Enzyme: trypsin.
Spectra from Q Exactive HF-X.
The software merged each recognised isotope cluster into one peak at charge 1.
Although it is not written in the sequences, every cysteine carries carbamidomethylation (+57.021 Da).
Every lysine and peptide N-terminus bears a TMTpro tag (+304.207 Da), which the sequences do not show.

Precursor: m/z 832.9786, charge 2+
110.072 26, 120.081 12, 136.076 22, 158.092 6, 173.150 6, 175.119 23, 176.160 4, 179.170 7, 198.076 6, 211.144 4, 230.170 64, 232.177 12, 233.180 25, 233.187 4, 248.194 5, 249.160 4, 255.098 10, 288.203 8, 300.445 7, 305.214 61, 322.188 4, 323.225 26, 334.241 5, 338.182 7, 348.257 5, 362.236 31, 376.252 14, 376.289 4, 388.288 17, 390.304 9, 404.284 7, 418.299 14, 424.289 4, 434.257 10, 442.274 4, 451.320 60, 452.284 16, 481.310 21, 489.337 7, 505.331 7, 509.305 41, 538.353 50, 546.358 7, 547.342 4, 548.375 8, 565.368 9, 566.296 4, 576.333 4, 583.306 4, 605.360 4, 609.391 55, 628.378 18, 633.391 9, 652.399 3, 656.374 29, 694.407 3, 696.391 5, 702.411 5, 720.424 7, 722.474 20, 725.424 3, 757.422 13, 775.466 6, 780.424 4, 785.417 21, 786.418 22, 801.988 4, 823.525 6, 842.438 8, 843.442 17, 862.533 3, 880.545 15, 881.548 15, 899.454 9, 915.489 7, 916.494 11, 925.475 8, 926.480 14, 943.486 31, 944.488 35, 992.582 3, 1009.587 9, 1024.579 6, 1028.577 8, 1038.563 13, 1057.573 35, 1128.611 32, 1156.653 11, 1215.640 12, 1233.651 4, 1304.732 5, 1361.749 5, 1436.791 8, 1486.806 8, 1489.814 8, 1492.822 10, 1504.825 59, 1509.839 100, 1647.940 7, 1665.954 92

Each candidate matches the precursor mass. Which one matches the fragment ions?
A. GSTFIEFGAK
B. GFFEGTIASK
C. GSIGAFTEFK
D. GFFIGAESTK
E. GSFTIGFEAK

Option B: GFFEGTIASK. Matched b and y ions: 2 for A, 14 for B, 2 for C, 6 for D and 2 for E.

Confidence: firm, 99%
Fragment ions:
305.214	intact tag
451.320	y1
609.391	y3
538.353	y2
509.305	b2
944.488	b6 M+1
943.486	b6
362.236	b1
656.374	b3
481.310	a2
785.417	b4
722.474	y4
628.378	a3
881.548	y6 M+1
880.545	y6
757.422	a4
1038.563	b7-H2O
120.081	immonium F
1156.653	y8
1009.587	y7
925.475	b6-H2O
842.438	b5
915.489	a6
823.525	y5
334.241	a1
862.533	y6-H2O